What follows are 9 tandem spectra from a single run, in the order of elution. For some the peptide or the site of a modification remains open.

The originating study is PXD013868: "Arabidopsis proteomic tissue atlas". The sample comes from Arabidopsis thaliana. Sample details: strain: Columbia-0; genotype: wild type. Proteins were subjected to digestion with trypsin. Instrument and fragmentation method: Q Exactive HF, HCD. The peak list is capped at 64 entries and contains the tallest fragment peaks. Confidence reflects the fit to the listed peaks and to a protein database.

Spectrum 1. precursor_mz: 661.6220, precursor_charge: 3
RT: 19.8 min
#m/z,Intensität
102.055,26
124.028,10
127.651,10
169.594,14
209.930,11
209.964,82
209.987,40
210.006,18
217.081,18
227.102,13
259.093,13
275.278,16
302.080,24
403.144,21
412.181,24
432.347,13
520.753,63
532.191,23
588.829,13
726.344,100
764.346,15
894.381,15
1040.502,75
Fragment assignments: 1040.502 = y_9; 520.753 = y_9 2+; 726.344 = y_13 2+; 217.081 = b_2; 403.144 = b_4; 532.191 = b_5; 227.102 = int EP; 259.093 = int EE; 412.181 = int EPNA; 102.055 = immonium E
Interpretation: TN[+0.9840]GEEPNAEPETDGKEHK
ID confidence: 60%
Measured neutral mass: 1981.844 Da

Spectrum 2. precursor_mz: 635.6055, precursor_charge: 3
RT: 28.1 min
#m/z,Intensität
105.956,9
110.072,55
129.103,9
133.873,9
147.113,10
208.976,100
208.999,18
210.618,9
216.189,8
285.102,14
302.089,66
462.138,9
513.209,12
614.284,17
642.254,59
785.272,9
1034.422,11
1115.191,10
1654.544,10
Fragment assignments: 147.113 = y_1; 614.284 = y_5; 1034.422 = y_9; 285.102 = b_2; 513.209 = b_4; 642.254 = b_5; 129.103 = y_1-H2O; 110.072 = immonium H
Interpretation: HM[+15.9949]VEEINSSDMHSNEK at M+2
ID confidence: 90%
Intensity explained: 42%
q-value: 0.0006
Measured neutral mass: 1903.795 Da (M+2 peak)

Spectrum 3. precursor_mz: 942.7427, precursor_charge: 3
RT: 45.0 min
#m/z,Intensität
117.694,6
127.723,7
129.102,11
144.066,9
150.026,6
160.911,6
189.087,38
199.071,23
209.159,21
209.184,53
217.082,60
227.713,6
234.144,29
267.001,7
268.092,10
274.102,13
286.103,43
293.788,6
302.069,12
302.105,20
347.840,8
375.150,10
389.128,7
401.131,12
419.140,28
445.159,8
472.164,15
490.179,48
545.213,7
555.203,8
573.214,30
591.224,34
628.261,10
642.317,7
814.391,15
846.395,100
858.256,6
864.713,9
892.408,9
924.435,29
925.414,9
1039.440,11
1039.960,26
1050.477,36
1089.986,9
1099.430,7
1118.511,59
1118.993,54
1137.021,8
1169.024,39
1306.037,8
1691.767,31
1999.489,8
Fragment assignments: 234.144 = y_2; 1050.477 = y_9; 1691.767 = y_15; 846.395 = y_15 2+; 924.435 = y_17 2+; 1089.986 = y_20 2+; 1118.511 = y_21 2+; 1169.024 = y_22 2+; 217.082 = b_2; 419.140 = b_4; 490.179 = b_5; 591.224 = b_6; 129.102 = y_1-H2O; 814.391 = y_15-CH4SO 2+; 1137.021 = y_22-CH4SO 2+; 199.071 = b_2-H2O; 286.103 = b_3-H2O; 401.131 = b_4-H2O; 472.164 = b_5-H2O; 573.214 = b_6-H2O; 189.087 = a_2; 274.102 = int SDA; 375.150 = int TSDA; 389.128 = int GTDN[+0.9840]
Interpretation: DTSDATGTDN[+0.9840]GVPESAEKPVQM[+15.9949]ETDSK
ID confidence: 85%
Intensity explained: 67%
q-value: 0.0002
Measured neutral mass: 2825.206 Da

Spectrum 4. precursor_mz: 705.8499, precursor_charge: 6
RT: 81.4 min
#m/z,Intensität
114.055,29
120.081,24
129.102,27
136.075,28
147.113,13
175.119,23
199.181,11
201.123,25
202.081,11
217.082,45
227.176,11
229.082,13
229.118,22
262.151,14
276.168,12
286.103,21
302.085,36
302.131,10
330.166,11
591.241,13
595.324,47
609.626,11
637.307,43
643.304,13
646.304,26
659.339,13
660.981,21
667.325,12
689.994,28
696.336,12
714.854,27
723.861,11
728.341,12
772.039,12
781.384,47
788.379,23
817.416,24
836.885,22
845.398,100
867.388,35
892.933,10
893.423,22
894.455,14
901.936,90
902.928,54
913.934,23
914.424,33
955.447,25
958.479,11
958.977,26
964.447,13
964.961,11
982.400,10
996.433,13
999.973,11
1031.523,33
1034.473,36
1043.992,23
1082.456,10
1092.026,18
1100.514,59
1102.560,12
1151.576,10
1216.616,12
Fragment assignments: 175.119 = y_1; 262.151 = y_2; 595.324 = y_5; 781.384 = y_7; 894.455 = y_8; 1031.523 = y_9; 1102.560 = y_10; 1216.616 = y_11; 659.339 = y_12 2+; 845.398 = y_15 2+; 901.936 = y_16 2+; 958.479 = y_17 2+; 667.325 = b_12 2+; 913.934 = b_16 2+; 609.626 = b_16 3+; 964.447 = b_17 2+; 643.304 = b_17 3+; 999.973 = b_18 2+; 1100.514 = b_20 2+; 714.854 = y_13-NH3 2+; 836.885 = y_15-NH3 2+; 892.933 = y_16-H2O 2+; 893.423 = y_16-NH3 2+; 955.447 = b_17-H2O 2+; 1034.473 = b_19-H2O 2+; 199.181 = int IL-CO; 201.123 = int LS; 202.081 = int SN; 227.176 = int IL; 229.118 = int LD; 136.075 = immonium Y; 958.977 = y_17 2+ isotope
Interpretation: GLAHLHSNENM[+15.9949]IHENLTASNILLDEQTNAHIADYGLSR at M+2
ID confidence: 85%
Intensity explained: 55%
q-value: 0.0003
Measured neutral mass: 4229.056 Da (M+2 peak)

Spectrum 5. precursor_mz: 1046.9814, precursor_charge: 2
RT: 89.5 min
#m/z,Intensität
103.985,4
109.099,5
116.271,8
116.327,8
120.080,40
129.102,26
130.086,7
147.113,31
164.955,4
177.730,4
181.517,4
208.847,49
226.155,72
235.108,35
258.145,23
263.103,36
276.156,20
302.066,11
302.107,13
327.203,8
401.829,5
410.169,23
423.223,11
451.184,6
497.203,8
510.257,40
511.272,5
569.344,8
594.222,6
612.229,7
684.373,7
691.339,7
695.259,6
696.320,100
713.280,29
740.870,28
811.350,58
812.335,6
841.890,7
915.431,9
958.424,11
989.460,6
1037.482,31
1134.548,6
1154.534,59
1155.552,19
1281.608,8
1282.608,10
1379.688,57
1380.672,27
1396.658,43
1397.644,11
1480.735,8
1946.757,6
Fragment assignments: 147.113 = y_1; 276.156 = y_2; 423.223 = y_3; 510.257 = y_4; 696.320 = y_6; 811.350 = y_7; 958.424 = y_8; 1154.534 = y_10; 1379.688 = y_12; 1480.735 = y_13; 740.870 = y_13 2+; 841.890 = y_15 2+; 915.431 = y_16 2+; 263.103 = b_2; 410.169 = b_3; 497.203 = b_4; 612.229 = b_5; 713.280 = b_6; 1134.548 = b_10; 1281.608 = b_11; 1396.658 = b_12; 129.102 = y_1-H2O; 130.086 = y_1-NH3; 258.145 = y_2-H2O; 594.222 = b_5-H2O; 695.259 = b_6-H2O; 235.108 = a_2; 1037.482 = p-H2O 2+; 226.155 = int PK; 327.203 = int TPK; 451.184 = int FSDT; 569.344 = int PKPVF; 684.373 = int PKPVFN[+0.9840]; 120.080 = immonium F; 1282.608 = b_11 isotope
Interpretation: DFFSDTPKPVFN[+0.9840]GESFEK at M+1
ID confidence: 90%
Intensity explained: 81%
Measured neutral mass: 2091.948 Da (M+1 peak)

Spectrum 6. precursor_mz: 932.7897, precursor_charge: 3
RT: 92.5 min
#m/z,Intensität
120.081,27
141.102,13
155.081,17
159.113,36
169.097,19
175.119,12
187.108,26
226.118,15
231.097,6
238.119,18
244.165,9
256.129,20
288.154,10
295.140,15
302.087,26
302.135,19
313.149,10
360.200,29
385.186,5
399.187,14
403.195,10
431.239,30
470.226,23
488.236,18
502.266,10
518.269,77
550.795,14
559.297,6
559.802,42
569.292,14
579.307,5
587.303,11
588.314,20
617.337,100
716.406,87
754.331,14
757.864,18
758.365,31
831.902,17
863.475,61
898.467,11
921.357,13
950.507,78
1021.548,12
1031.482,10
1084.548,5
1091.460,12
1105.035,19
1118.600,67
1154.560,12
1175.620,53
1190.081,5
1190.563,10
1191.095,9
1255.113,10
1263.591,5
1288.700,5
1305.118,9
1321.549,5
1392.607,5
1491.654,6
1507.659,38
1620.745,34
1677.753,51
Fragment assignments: 175.119 = y_1; 360.200 = y_3; 431.239 = y_4; 518.269 = y_5; 617.337 = y_6; 716.406 = y_7; 863.475 = y_8; 950.507 = y_9; 1021.548 = y_10; 1118.600 = y_11; 559.802 = y_11 2+; 1175.620 = y_12; 588.314 = y_12 2+; 1288.700 = y_13; 1105.035 = y_20 2+; 1154.560 = y_21 2+; 1190.081 = y_22 2+; 1305.118 = y_24 2+; 187.108 = b_2; 288.154 = b_3; 488.236 = b_5; 587.303 = b_6; 1263.591 = b_11; 1507.659 = b_13; 754.331 = b_13 2+; 1620.745 = b_14; 1677.753 = b_15; 502.266 = y_10-H2O 2+; 550.795 = y_11-H2O 2+; 579.307 = y_12-H2O 2+; 169.097 = b_2-H2O; 399.187 = b_4-H2O; 470.226 = b_5-H2O; 569.292 = b_6-H2O; 159.113 = a_2; 155.081 = int GP; 226.118 = int GPA; 231.097 = int TE; 238.119 = int PAS-H2O; 256.129 = int PAS; 302.135 = int TEA; 313.149 = int GPAS; 403.195 = int PASF; 120.081 = immonium F
Interpretation: SVTEAVFEREDEDLGPASFVVSAGQR at M+1
ID confidence: 99%
Intensity explained: 84%
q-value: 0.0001
Measured neutral mass: 2795.347 Da (M+1 peak)

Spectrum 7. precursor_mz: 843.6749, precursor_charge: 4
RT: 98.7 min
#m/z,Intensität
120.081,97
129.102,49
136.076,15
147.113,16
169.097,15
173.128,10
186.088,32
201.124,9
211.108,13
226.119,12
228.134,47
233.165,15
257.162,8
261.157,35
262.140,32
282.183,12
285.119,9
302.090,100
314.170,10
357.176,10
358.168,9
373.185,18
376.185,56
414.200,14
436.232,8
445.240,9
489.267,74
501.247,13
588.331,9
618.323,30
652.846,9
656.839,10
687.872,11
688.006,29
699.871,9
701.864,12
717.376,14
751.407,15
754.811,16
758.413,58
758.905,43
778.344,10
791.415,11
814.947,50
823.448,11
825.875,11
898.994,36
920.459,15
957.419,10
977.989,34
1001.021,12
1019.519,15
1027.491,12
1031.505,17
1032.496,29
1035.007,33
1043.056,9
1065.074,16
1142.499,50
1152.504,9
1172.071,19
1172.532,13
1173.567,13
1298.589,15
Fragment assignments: 147.113 = y_1; 262.140 = y_2; 376.185 = y_3; 489.267 = y_4; 588.331 = y_5; 751.407 = y_6; 1027.491 = y_8; 1142.499 = y_9; 1298.589 = y_11; 257.162 = b_2; 618.323 = b_5; 701.864 = b_12 2+; 758.413 = b_13 2+; 814.947 = b_14 2+; 898.994 = b_16 2+; 1001.021 = b_18 2+; 1065.074 = b_20 2+; 129.102 = y_1-H2O; 358.168 = y_3-H2O; 778.344 = y_14-H2O 2+; 120.081 = b_2-H2O 2+; 501.247 = b_4-H2O; 169.097 = int PA; 186.088 = int GAG; 228.134 = int LN; 282.183 = int LPA; 314.170 = int DVV; 373.185 = int PAFG; 136.076 = immonium Y
Interpretation: KQFDVVEKDDVVILPAFGAGVDEM[+15.9949]YVLNDK at M+2
ID confidence: 99%
Intensity explained: 57%
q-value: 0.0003
Measured neutral mass: 3370.670 Da (M+2 peak)

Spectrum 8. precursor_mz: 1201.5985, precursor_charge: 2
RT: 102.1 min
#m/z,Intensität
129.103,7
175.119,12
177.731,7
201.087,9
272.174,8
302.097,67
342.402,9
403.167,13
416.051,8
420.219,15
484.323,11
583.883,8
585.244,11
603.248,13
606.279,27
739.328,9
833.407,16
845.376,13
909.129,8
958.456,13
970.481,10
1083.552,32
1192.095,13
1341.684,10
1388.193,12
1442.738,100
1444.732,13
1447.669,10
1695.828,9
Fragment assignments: 175.119 = y_1; 420.219 = y_4; 606.279 = y_6; 833.407 = y_8; 970.481 = y_9; 1083.552 = y_10; 1442.738 = y_13; 201.087 = b_2; 603.248 = b_5; 845.376 = b_7; 958.456 = b_8; 1192.095 = p-NH3 2+; 403.167 = int LC[+57.0215]E
Interpretation: EALC[+57.0215]ELELPYVLHNIGEGSTR at M+2
ID confidence: 99%
Intensity explained: 58%
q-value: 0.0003
Measured neutral mass: 2401.182 Da (M+2 peak)

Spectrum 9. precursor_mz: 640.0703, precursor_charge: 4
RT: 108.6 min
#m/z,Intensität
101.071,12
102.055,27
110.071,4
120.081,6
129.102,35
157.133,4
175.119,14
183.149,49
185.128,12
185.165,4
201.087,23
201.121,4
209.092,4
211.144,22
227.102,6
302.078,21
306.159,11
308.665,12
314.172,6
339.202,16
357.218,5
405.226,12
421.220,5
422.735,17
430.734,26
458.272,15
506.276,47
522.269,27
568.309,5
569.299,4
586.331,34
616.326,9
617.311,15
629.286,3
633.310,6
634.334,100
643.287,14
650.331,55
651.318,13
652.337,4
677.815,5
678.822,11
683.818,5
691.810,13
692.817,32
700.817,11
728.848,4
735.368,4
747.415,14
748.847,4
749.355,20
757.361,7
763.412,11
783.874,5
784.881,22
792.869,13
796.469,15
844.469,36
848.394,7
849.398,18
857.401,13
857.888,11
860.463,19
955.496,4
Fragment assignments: 175.119 = y_1; 306.159 = y_2; 405.226 = y_3; 506.276 = y_4; 634.334 = y_5; 747.415 = y_6; 844.469 = y_7; 422.735 = y_7 2+; 757.361 = b_6; 700.817 = b_11 2+; 792.869 = b_13 2+; 857.401 = b_14 2+; 616.326 = y_5-H2O; 617.311 = y_5-NH3; 308.665 = y_5-H2O 2+; 955.496 = y_8-H2O; 691.810 = b_11-H2O 2+; 748.847 = b_12-NH3 2+; 783.874 = b_13-H2O 2+; 848.394 = b_14-H2O 2+; 129.102 = a_1; 314.172 = int LAE; 339.202 = int PIQ; 101.071 = immonium Q; 102.055 = immonium E
Interpretation: [+43.0058]-LKEDLDDNWEVLAEPIQTVMR
ID confidence: 70%
Measured neutral mass: 2556.252 Da